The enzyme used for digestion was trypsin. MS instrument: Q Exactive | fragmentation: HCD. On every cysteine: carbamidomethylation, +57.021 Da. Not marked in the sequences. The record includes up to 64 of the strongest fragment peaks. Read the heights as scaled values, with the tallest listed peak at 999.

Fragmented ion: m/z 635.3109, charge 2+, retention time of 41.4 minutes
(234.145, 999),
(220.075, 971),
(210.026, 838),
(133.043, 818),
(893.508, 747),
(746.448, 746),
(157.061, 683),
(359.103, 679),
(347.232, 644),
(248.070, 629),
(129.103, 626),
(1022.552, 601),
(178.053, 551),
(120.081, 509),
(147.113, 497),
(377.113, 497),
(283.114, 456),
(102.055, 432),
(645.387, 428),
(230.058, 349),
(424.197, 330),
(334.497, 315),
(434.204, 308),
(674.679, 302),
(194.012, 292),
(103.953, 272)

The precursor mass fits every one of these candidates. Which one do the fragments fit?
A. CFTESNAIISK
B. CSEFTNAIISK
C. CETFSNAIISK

It is B, CSEFTNAIISK.

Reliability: firm
Peak assignments: 102.055 immonium E | 120.081 immonium F | 129.103 y1-H2O | 133.043 a1 | 147.113 y1 | 220.075 a2 | 230.058 b2-H2O | 234.145 y2 | 248.070 b2 | 347.232 y3 | 359.103 b3-H2O | 377.113 b3 | 434.204 int. FTNA | 645.387 y6 | 746.448 y7 | 893.508 y8 | 1022.552 y9